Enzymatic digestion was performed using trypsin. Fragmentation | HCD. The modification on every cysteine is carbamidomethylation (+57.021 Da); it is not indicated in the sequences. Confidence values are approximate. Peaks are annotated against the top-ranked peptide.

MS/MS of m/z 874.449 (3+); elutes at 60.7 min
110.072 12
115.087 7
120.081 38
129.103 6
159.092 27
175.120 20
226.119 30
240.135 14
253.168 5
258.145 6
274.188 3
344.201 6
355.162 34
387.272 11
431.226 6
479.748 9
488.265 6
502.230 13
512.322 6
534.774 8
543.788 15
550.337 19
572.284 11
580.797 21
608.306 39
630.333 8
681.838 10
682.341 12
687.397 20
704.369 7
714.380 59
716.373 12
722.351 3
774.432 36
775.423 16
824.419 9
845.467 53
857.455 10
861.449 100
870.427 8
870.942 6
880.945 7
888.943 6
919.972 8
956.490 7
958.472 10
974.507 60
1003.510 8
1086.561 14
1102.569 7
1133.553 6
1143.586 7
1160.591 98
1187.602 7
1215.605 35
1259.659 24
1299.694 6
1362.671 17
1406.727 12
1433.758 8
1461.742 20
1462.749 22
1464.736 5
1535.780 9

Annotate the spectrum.
y1 175.120, y2 274.188, y3 387.272, y4 550.337, y5 687.397, y5^2 344.201, y6 774.432, y7 845.467, y8 974.507, y9 1160.591, y9^2 580.797, y10 1259.659, y10^2 630.333, y11 1406.727, y12 1535.780, y14^2 880.945, b4 512.322, b6 714.380, b7 861.449, b7^2 431.226, b9 1086.561, b9^2 543.788, b10 1215.605, b10^2 608.306, b11 1362.671, b11^2 681.838, b12 1461.742, b13^2 824.419, b14^2 888.943, y8-18 956.490, y9-17^2 572.284, b2-17 253.168, b9-18^2 534.774, a10 1187.602, internal PQ 226.119, internal PQE 355.162, internal FPQE 502.230, immonium H 110.072, immonium F 120.081, immonium W 159.092, b11^2 iso1 682.341, b12 iso1 1462.749

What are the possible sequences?
LRELSDFPQEFVWEASHYLVR
Probability: 99%

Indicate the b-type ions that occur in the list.
b4, b6, b7, b9, b10, b11, b12, b13 and b14.